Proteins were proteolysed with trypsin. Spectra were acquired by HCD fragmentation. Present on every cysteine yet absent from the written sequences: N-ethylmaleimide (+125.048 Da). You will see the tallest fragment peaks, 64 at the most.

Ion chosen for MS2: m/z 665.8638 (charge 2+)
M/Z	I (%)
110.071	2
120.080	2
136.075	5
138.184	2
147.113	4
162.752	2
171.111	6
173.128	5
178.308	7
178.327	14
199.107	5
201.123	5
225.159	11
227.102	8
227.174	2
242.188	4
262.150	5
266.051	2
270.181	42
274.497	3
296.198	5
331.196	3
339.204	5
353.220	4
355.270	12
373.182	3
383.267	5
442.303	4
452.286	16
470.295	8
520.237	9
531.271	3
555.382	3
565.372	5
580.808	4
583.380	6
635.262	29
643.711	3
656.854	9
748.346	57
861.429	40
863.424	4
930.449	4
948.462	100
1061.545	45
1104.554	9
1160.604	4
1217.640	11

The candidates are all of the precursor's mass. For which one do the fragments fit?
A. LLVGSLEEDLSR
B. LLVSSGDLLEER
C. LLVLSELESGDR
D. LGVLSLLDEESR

Candidate D. Match counts for b and y ions: 10 for A, 3 for B, 3 for C and 16 for D.

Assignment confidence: 99%
Peak assignments: 262.150 -> y2, 520.237 -> y4, 635.262 -> y5, 748.346 -> y6, 861.429 -> y7, 948.462 -> y8, 1061.545 -> y9, 531.271 -> y9++, 1160.604 -> y10, 580.808 -> y10++, 1217.640 -> y11, 171.111 -> b2, 270.181 -> b3, 383.267 -> b4, 470.295 -> b5, 583.380 -> b6, 373.182 -> y3-H2O, 930.449 -> y8-H2O, 452.286 -> b5-H2O, 565.372 -> b6-H2O, 242.188 -> a3, 355.270 -> a4, 442.303 -> a5, 555.382 -> a6, 656.854 -> parent-H2O++, 173.128 -> int(LS-CO), 201.123 -> int(LS), 227.174 -> int(LL)